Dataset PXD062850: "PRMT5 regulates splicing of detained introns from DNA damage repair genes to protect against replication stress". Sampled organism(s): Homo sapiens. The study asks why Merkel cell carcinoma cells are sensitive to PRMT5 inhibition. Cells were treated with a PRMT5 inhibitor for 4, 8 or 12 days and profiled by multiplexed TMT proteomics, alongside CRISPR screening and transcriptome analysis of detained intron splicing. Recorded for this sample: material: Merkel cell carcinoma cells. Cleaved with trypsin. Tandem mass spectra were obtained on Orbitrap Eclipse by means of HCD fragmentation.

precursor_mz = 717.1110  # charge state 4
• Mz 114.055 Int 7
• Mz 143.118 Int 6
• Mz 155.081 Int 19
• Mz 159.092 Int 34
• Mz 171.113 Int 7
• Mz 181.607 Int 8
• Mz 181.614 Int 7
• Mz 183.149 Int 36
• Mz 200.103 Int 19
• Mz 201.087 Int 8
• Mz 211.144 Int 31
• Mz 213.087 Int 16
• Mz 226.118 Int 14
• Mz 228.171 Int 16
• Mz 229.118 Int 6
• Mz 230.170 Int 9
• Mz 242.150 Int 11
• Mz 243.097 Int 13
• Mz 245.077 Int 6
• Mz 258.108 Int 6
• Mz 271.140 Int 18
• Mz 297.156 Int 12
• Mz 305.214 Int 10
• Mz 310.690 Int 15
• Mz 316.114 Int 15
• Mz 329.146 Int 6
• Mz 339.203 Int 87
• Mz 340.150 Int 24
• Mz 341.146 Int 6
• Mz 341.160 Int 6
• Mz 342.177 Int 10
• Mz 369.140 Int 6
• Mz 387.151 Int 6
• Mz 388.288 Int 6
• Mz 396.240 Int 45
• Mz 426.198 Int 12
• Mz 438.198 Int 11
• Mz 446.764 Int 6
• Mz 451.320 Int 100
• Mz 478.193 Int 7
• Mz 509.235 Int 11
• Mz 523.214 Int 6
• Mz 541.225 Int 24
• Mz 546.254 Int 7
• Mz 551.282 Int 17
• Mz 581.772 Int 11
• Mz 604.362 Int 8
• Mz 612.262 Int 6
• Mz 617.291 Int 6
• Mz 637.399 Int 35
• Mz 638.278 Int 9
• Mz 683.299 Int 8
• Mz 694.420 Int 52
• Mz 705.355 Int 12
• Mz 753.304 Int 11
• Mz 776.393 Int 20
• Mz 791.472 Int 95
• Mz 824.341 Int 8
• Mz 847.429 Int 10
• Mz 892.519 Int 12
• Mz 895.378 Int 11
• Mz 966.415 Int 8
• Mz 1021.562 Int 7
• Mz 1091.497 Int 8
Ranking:
1. (+42.01)-AEPLQPDPGAAEDAAAQAVETPGWK(+304.21)	90%
Chemical formula: C120[13C]7H194N30[15N]2O43; Precursor mass error: -0.1 ppm; Cleavages seen: 9 of 24; Source protein: Heme-binding protein 2 (HEBP2, Q9Y5Z4); Residues: 2-26; Taxon: Homo sapiens; Precursor neutral mass: 2864.415 Da; Order not shown by the fragments: L4-V19
Ions assigned: 114.055 [b1], 143.118 [AV-CO internal], 155.081 [PG internal], 159.092 [immonium W], 171.113 [AV internal], 183.149 [PL-CO internal], 200.103 [AQ internal], 201.087 [AE internal], 211.144 [PL internal], 213.087 [PD internal], 226.118 [QP internal], 229.118 [VE internal], 242.150 [LQ internal], 243.097 [b2], 245.077 [ED internal], 258.108 [DAA internal], 271.140 [AAQ internal], 297.156 [PGAA internal], 305.214 [cleaved tag], 310.690 [y2-NH3²⁺], 316.114 [AED internal], 329.146 [GAAE internal], 339.203 [y3-NH3²⁺], 340.150 [b3], 341.146 [QPD internal], 341.160 [PGW internal], 342.177 [AAAQ internal], 387.151 [AAED internal], 396.240 [y4²⁺], 426.198 [PGAAE internal], 438.198 [QPDP internal], 446.764 [y5²⁺], 451.320 [y1], 509.235 [PDPGAA internal], 541.225 [PGAAED internal], 551.282 [PLQPD internal], 637.399 [y2], 694.420 [y3], 791.472 [y4], 892.519 [y5], 1021.562 [y6]